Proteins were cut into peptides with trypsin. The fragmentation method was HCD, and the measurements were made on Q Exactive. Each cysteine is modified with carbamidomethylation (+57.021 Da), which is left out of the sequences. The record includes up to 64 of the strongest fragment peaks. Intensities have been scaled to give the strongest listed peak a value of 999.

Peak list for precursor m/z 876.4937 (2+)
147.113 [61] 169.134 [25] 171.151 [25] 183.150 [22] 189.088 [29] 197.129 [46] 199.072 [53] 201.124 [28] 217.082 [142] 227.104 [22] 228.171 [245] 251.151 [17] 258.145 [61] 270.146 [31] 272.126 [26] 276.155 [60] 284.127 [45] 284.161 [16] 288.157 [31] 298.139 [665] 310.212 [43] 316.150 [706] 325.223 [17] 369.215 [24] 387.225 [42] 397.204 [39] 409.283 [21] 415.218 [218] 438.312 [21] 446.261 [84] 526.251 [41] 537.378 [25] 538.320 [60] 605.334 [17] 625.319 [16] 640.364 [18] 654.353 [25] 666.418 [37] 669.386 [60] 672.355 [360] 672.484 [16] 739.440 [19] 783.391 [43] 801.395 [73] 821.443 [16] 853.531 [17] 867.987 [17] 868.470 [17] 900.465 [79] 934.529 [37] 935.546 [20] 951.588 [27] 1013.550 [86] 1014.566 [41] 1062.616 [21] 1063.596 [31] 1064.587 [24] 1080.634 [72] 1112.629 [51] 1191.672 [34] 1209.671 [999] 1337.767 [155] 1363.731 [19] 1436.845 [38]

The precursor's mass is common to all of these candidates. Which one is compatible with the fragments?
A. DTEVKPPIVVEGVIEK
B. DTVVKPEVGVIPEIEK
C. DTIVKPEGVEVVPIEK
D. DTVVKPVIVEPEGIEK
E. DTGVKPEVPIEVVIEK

D
Totals of matched b and y ions: 4 for A, 14 for B, 4 for C, 20 for D and 4 for E.

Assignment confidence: near certain
Labelled peaks: 147.11 is y1, 276.16 is y2, 446.26 is y4, 672.36 is y6, 801.40 is y7, 900.47 is y8, 1013.55 is y9, 1112.63 is y10, 1209.67 is y11, 605.33 is y11++, 1337.77 is y12, 669.39 is y12++, 1436.85 is y13, 217.08 is b2, 316.15 is b3, 415.22 is b4, 640.36 is b6, 739.44 is b7, 951.59 is b9, 1080.63 is b10, 258.15 is y2-H2O, 783.39 is y7-H2O, 1191.67 is y11-H2O, 199.07 is b2-H2O, 298.14 is b3-H2O, 397.20 is b4-H2O, 1062.62 is b10-H2O, 1063.60 is b10-NH3, 189.09 is a2, 288.16 is a3, 387.23 is a4, 867.99 is p-NH3++, 169.13 is internal-PV-CO, 197.13 is internal-PV, 201.12 is internal-TV, 227.10 is internal-EP, 228.17 is internal-VK, 310.21 is internal-PVI, 325.22 is internal-VKP, 409.28 is internal-PVIV, 526.25 is internal-PEGIE, 538.32 is internal-PVIVE